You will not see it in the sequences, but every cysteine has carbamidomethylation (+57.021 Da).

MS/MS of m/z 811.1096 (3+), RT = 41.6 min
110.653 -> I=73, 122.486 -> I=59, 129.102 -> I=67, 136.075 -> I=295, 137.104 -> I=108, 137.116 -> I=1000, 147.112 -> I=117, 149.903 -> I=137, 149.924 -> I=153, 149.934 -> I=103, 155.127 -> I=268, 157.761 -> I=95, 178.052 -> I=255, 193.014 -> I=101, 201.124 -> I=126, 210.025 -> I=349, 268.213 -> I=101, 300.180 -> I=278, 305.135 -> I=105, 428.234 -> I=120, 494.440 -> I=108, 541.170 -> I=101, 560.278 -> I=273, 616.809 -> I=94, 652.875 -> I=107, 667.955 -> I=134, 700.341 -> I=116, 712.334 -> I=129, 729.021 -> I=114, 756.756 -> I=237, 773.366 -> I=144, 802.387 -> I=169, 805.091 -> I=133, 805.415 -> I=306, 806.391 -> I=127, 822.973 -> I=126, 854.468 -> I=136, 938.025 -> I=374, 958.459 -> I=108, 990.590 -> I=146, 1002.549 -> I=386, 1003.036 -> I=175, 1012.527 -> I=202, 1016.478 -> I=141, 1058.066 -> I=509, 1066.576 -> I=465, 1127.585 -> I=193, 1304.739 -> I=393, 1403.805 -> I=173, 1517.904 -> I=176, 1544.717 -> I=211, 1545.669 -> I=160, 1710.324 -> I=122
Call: YK[Label:13C(6)15N(2)]QETEQLVSNLK[Label:13C(6)15N(2)]EENTLLK[Label:13C(6)15N(2)]
Conf.: 0.99
Modifications: a heavy SILAC label on K2, a heavy SILAC label on K13 and a heavy SILAC label on K20 | Theoretical neutral mass: 2430.3068 Da | Precursor mass error: +0.1 ppm | Explained intensity: 51% | Precursor neutral mass: 2430.307 Da
Labelled peaks:
136.075 → immonium Y
137.116 → y1-H2O
155.127 → y1
268.213 → y2
300.180 → b2
428.234 → b3
652.875 → y11++
756.756 → y19+++
822.973 → y14++
854.468 → y7
938.025 → y16++
990.590 → y8
1002.549 → y17++
1058.066 → y18-NH3++
1066.576 → y18++
1127.585 → b9
1304.739 → y11
1403.805 → y12

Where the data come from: The sample comes from Homo sapiens. Sample conditions: strain: PC-3; material: cells; extract: streptavidin pull-down of APEX-biotinylated proteins; silac mix: light empty-vector APEX control and heavy APEX-G3BP1. Digestion enzyme: trypsin. MS/MS on Orbitrap Fusion Lumos, fragmentation by HCD.